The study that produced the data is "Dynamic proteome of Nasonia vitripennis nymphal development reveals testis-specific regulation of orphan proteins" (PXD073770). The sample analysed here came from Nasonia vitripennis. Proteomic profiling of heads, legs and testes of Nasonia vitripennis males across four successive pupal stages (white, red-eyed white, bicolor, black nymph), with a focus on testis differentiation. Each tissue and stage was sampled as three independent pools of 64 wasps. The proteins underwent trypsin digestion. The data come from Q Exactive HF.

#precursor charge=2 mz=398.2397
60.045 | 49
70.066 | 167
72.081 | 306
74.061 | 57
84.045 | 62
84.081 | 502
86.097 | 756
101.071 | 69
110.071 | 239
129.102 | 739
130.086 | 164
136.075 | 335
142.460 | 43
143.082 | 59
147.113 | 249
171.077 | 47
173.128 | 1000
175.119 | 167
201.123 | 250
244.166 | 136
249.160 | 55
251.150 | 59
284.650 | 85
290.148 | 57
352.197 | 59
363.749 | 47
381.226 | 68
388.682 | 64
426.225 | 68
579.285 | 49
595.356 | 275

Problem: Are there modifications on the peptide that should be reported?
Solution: The answer is no.

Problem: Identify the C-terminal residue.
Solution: Lysine, K.

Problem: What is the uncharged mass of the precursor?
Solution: That works out to 794.465 Da: (m/z − 1.00728) × 2.

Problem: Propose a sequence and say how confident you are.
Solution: TVLTHPK - 0.95

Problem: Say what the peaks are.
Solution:
70.066  imm P
72.081  imm V
74.061  a1
84.081  imm K-17
86.097  imm L/I
110.071  imm H
129.102  y1-18
130.086  y1-17
147.113  y1
173.128  a2
201.123  b2
244.166  y2
352.197  LTH internal
381.226  y3
595.356  y5

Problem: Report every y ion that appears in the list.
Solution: y1, y2, y3 and y5.